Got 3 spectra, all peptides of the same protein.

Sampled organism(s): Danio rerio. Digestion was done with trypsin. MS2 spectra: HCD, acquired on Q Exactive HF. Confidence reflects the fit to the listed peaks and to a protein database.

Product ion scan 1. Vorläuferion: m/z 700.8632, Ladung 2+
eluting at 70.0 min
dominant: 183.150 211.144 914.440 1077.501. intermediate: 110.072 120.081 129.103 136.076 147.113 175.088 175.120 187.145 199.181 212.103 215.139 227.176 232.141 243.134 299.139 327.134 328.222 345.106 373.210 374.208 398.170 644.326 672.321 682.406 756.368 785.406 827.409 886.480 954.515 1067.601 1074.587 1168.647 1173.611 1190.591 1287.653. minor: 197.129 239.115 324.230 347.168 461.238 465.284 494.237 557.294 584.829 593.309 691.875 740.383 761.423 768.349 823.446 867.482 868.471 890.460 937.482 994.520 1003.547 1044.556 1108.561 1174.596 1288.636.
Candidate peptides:
#1 IPIYSAYVFDGR	very high, 99%
Identified fragments: y1 +R (175.12) | y2 +G (232.14) | y3 +D (347.17) | y4 +F (494.24) | y5 +V (593.31) | y6 +Y (756.37) | y7 +A (827.41) | y8 +S (914.44) | y9 +Y (1077.50) | y10 +I (1190.59) | y11 +P (1287.65) | y11 2+ (644.33) | b2 +IP (211.14) | b3 +I (324.23) | a2 (183.15) | int. PIY (374.21) | int. PIYS (461.24) | imm. F (120.08) | imm. Y (136.08)
Probable second peptide in the scan: IEIEDAM[Oxidation]LTLSGQHSIIGR, 3+, precursor 700.36. Ions: b2 (243.13) | y6 (682.41) | y8 (867.48) | y9 (954.52) | y10 (1067.60) | y11 (1168.65)

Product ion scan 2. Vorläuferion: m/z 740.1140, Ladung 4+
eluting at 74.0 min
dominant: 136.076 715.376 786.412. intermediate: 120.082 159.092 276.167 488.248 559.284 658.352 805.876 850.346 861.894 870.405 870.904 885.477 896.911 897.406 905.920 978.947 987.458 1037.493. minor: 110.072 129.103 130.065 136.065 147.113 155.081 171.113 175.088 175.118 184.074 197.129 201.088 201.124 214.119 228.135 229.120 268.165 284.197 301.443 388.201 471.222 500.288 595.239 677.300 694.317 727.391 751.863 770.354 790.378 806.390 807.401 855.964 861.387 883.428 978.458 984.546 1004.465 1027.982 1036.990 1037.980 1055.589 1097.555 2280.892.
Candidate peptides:
#1 QHEEAVIKDLESC[Carbamidomethyl]AEAYVVAGVAPDTR	very high, 99%
Identified fragments: y1 +R (175.12) | y2 +T (276.17) | y4 +PD (488.25) | y5 +A (559.28) | y6 +V (658.35) | y7 +G (715.38) | y8 +A (786.41) | y9 +V (885.48) | y10 +V (984.55) | b5 (595.24) | b6 +V (694.32) | b7 +I (807.40) | b13 2+ (770.35) | b14 2+ +A (805.88) | b15 2+ +E (870.41) | b16 2+ +A (905.92) | b17 2+ +Y (987.46) | b18 2+ +V (1036.99) | y4-NH3 (471.22) | b6-NH3 (677.30) | b7-NH3 (790.38) | b15-H2O 2+ (861.39) | b15-NH3 2+ (861.89) | b16-H2O 2+ (896.91) | b16-NH3 2+ (897.41) | b17-H2O 2+ (978.46) | b17-NH3 2+ (978.95) | b18-H2O 2+ (1027.98) | int. AV (171.11) | int. EA (201.09) | int. DL-CO (201.12) | int. VAG (228.14) | int. DL (229.12) | int. VAP (268.17) | int. AVI (284.20) | imm. H (110.07) | imm. Y (136.08) | b15 2+ iso1 (870.90) | b18 2+ iso1 (1037.49)

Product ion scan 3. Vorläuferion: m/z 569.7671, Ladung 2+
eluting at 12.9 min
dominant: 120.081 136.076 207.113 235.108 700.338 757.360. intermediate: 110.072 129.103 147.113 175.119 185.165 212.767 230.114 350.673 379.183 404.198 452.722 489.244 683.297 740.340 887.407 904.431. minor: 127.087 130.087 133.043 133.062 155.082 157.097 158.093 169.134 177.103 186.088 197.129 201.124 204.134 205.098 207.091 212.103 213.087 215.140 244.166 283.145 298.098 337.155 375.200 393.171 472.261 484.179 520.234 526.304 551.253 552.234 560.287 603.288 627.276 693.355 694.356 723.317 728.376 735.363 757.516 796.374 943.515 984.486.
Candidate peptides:
#1 AYFGPNNNNK	very high, 99%
Identified fragments: y1 +K (147.11) | y3 +NN (375.20) | y4 +N (489.24) | y5 +N (603.29) | y6 +P (700.34) | y6 2+ (350.67) | y7 +G (757.36) | y7 2+ (379.18) | y8 +F (904.43) | y8 2+ (452.72) | b2 +AY (235.11) | y1-H2O (129.10) | y1-NH3 (130.09) | y7-NH3 (740.34) | y8-NH3 (887.41) | a2 (207.11) | int. GP-CO (127.09) | int. GP (155.08) | int. FG-CO (177.10) | int. FG (205.10) | int. PN (212.10) | imm. F (120.08) | imm. Y (136.08)

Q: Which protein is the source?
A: Endonuclease domain-containing 1 protein (LOC137496108, A0AB32TUK4).

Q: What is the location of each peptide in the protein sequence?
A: IPIYSAYVFDGR (108-119), QHEEAVIKDLESCAEAYVVAGVAPDTR (206-232), AYFGPNNNNK (262-271).

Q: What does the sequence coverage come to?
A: 49 of 310 residues; coverage 16%.